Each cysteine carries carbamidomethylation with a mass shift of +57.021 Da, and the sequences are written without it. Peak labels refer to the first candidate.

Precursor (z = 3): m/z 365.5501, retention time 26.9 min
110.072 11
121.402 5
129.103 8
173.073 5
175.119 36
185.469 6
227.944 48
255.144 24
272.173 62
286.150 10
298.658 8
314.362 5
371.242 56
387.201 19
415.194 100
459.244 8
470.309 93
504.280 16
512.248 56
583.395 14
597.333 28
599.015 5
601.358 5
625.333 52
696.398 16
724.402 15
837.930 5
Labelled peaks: 175.119 -> y1 | 272.173 -> y2 | 371.242 -> y3 | 470.309 -> y4 | 583.395 -> y5 | 286.150 -> b2 | 415.194 -> b3 | 512.248 -> b4 | 625.333 -> b5 | 724.402 -> b6 | 255.144 -> y2-NH3 | 387.201 -> a3 | 597.333 -> a5
Rank 1: REEPLVVPR (confidence 99%)
Molecular formula: C48H83N15O14
Error: +3.7 ppm
Explained intensity: 79%
Bonds covered: 7 of 8
Species: Heterocephalus glaber
Stretches of unproven order: R1-E2

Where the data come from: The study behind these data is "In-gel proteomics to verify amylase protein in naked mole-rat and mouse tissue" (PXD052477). The study covers Mus musculus and Heterocephalus glaber. Sample conditions: extract: in-gel tryptic digest. Proteins were subjected to digestion with trypsin. The instrument was Orbitrap Exploris 480, and the fragmentation method was HCD.